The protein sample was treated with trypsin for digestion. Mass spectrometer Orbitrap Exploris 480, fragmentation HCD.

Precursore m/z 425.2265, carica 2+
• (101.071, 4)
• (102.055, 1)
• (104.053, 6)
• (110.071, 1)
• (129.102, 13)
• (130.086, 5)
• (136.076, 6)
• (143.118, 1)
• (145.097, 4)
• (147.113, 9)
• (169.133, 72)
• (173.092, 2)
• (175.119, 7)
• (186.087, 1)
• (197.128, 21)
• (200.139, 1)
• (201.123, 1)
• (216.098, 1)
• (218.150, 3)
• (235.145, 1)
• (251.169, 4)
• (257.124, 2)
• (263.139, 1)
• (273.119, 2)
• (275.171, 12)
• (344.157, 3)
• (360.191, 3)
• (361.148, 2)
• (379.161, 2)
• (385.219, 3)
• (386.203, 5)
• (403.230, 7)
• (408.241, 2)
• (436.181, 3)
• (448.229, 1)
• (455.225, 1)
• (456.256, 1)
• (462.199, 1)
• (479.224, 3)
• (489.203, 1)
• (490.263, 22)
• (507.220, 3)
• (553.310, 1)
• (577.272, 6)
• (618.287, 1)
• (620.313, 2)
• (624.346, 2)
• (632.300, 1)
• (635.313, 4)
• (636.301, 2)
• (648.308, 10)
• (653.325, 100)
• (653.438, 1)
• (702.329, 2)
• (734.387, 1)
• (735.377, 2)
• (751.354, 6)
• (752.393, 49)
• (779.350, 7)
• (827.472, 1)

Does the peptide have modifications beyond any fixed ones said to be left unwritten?
Modifications to report: none.

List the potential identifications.
PVYSQGAK
Certainty: 99%

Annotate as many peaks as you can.
101.071: Q immonium, 129.102: y1-H2O, 130.086: y1-NH3, 136.076: Y immonium, 147.113: y1, 169.133: a2, 186.087: internal QG, 197.128: b2, 200.139: y2-H2O, 201.123: y2-NH3, 216.098: internal SQ, 218.150: y2, 235.145: internal VY-CO, 257.124: internal QGA, 263.139: internal VY, 273.119: internal SQG, 275.171: y3, 344.157: internal SQGA, 360.191: b3, 361.148: internal YSQ-H2O, 379.161: internal YSQ, 385.219: y4-H2O, 386.203: y4-NH3, 403.230: y4, 436.181: internal YSQG, 490.263: y5, 632.300: b6, 635.313: y6-H2O, 636.301: y6-NH3, 653.325: y6, 734.387: y7-H2O, 752.393: y7

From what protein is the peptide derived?
alpha-L-fucosidase (Amuc_0392, B2UNB9), residues 537 to 544.